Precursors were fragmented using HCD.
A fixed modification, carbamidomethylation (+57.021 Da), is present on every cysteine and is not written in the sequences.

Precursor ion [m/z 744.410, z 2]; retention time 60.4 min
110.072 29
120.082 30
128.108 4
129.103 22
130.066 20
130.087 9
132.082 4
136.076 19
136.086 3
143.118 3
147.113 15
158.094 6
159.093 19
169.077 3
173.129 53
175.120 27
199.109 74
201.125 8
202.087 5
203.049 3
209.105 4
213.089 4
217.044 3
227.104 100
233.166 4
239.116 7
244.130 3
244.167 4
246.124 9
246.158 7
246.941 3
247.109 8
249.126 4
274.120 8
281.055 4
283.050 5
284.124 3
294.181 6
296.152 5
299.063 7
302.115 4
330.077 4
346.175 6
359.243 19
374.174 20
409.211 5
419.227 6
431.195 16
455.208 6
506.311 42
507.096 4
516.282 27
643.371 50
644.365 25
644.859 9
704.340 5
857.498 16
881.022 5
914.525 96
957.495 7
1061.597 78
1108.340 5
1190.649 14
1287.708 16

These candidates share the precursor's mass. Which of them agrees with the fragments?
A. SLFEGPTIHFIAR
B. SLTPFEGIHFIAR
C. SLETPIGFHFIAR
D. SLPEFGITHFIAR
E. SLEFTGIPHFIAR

Candidate D.

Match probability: 99%
Ions assigned: 227.104 [PE internal], 914.525 [y8], 1061.597 [y9], 199.109 [PE-CO internal], 173.129 [a2], 643.371 [y5], 506.311 [y4], 120.082 [imm(F)], 110.072 [imm(H)], 175.120 [y1], 374.174 [PEF internal], 359.243 [y3], 431.195 [PEFG internal], 857.498 [y7], 1190.649 [y10], 201.125 [b2], 246.158 [y2], 239.116 [TH internal], 158.094 [y1-NH3], 409.211 [b4-H2O]